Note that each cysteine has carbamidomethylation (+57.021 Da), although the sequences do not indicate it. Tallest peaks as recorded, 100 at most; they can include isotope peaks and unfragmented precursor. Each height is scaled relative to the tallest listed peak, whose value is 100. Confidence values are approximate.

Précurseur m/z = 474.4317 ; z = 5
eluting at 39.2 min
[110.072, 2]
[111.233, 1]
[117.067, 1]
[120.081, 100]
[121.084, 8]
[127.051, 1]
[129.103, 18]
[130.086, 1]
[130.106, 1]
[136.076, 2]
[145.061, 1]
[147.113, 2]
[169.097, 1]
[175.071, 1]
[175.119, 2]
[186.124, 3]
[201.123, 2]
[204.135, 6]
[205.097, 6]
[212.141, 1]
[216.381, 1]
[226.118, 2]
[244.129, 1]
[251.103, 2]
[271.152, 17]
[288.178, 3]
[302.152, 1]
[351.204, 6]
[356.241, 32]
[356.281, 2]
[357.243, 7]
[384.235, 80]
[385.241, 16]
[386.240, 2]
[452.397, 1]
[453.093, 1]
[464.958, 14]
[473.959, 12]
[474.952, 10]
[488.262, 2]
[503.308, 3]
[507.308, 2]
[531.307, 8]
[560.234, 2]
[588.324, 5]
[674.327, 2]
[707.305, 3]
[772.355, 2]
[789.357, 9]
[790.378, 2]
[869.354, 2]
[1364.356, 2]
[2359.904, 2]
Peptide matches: {"RGGIFGSDGKDFVDKDGEHFGK": "high, 99%"}
Matched intensity: 82%; Bond coverage: 11 of 21; Source protein: HSPB1-associated protein 1 (HSPBAP1, Q96EW2); Position in protein: 406-427
Fragment ions: 120.081 -> F immonium | 384.235 -> b(4) | 356.241 -> a(4) | 129.103 -> y(1)-H2O | 271.152 -> b(3) | 385.241 -> b(4) M+1 | 789.357 -> y(7) | 121.084 -> F immonium M+1 | 531.307 -> b(5) | 357.243 -> a(4) M+1 | 351.204 -> y(3) | 205.097 -> int FG | 204.135 -> y(2) | 588.324 -> b(6) | 503.308 -> a(5) | 186.124 -> y(2)-H2O | 110.072 -> H immonium | 674.327 -> y(6) | 790.378 -> b(8) | 488.262 -> y(4) | 147.113 -> y(1) | 244.129 -> int KD | 145.061 -> int GS | 130.086 -> y(1)-NH3 | 130.106 -> y(1)-H2O M+1 | 127.051 -> int GS-H2O | 117.067 -> int GS-CO

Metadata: Organism of origin: Homo sapiens. Precursor fragmentation: HCD.